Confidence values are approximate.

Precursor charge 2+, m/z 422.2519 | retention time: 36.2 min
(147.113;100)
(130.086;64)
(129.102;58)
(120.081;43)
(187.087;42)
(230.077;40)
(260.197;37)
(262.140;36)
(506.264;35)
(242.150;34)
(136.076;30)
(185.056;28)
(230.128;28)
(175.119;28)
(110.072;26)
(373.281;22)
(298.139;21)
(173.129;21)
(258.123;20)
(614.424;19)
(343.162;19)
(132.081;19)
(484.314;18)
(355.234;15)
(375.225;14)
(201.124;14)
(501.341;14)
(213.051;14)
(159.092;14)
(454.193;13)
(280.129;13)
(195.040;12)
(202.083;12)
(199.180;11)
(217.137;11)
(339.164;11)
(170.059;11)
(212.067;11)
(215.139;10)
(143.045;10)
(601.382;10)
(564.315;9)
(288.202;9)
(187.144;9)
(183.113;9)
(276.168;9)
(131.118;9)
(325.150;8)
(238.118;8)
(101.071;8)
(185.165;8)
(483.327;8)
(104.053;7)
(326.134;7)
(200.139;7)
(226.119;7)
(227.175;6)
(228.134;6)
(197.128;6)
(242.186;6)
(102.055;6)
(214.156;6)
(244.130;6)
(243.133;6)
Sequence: DNLQILK (99%)
Calculated monoisotopic mass: 842.4862 Da
Precursor error: +3.6 ppm
Measured neutral mass: 842.489 Da
Marked peaks:
  101.07 immonium Q
  129.10 y1-18
  130.09 y1-17
  147.11 y1
  202.08 a2
  212.07 b2-18
  213.05 b2-17
  230.08 b2
  242.19 y2-18
  260.20 y2
  325.15 b3-18
  326.13 b3-17
  343.16 b3
  355.23 LQI internal
  373.28 y3
  454.19 b4-17
  483.33 y4-18
  484.31 y4-17
  501.34 y4
  614.42 y5

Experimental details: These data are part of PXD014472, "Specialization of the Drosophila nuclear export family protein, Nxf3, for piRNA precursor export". Origin (species): Drosophila melanogaster. Recorded for this sample: strain: w1118; material: ovary; genotype: wild type (control); time: 3-5 days old; treatment: Nxf3 immunoprecipitation; extract: anti-Nxf3 immunoprecipitate, on-bead trypsin digest. Digestion was done with trypsin. For these measurements the instrument was Q Exactive HF and fragmentation was done by HCD.